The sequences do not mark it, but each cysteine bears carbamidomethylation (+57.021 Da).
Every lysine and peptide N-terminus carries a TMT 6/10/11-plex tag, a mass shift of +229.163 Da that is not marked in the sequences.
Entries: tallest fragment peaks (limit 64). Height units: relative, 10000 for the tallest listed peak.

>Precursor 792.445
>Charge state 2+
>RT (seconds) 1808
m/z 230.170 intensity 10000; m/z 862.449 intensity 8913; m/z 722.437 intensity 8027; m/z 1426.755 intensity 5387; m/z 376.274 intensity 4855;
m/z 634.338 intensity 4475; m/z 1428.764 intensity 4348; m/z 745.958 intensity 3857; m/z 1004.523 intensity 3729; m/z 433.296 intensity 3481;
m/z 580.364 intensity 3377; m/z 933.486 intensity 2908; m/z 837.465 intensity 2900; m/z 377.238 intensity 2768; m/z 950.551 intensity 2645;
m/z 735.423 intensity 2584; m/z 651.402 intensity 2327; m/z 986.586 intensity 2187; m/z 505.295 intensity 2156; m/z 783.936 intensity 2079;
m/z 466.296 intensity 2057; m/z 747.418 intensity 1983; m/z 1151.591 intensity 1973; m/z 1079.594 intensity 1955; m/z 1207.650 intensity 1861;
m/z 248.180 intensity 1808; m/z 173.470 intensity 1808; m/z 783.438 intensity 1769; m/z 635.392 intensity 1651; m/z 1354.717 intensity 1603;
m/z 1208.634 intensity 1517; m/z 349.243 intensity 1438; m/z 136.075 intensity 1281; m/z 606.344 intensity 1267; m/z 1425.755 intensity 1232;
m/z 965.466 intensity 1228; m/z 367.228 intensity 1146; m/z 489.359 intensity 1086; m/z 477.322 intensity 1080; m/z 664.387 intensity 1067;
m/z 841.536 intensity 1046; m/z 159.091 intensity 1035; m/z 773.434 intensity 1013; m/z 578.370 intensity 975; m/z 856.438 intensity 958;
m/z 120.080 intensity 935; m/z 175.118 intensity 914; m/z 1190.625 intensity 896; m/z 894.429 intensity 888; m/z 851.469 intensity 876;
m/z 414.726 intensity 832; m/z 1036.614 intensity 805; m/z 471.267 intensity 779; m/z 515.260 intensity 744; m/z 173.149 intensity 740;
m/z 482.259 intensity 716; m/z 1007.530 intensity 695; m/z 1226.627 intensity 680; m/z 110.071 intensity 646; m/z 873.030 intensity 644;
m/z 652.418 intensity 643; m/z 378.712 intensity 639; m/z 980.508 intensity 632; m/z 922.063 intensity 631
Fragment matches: y1 (376.274), y2 (433.296), y3 (580.364), y4 (651.402), y5 (722.437), y6 (837.465), y7 (950.551), y8 (1079.594), y9 (1207.650), b1 (377.238), b2 (505.295), b3 (634.338), b4 (747.418), b5 (862.449), b6 (933.486), b7 (1004.523), b8 (1151.591), a1 (349.243), a3 (606.344), p-H2O++ (783.438), p-NH3++ (783.936), immonium F (120.080), intact tag (230.170)
Putative peptide: FQELDAAFGK
Probability: 0.99
Mods: only the fixed ones
Molecular formula: C68[13C]8H116N14[15N]2O20
Theoretical neutral mass: 1582.8761 Da
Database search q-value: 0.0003
Precursor neutral mass: 1582.875 Da

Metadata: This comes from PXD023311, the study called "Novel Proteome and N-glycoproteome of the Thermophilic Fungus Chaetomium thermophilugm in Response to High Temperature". Sample: Thermochaetoides thermophila. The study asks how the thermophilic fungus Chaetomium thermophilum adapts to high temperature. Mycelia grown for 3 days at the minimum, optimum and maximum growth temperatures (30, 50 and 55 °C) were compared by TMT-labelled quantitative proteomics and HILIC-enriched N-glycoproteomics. Experimental condition: strain: CGMCC 3.17990; material: mycelium; medium: CCM medium; time: 3 days growth; temperature: 30, 50 and 55 °C mixed in one TMT set; fraction: 6. Digestion: trypsin. Acquired on Q Exactive Plus with HCD.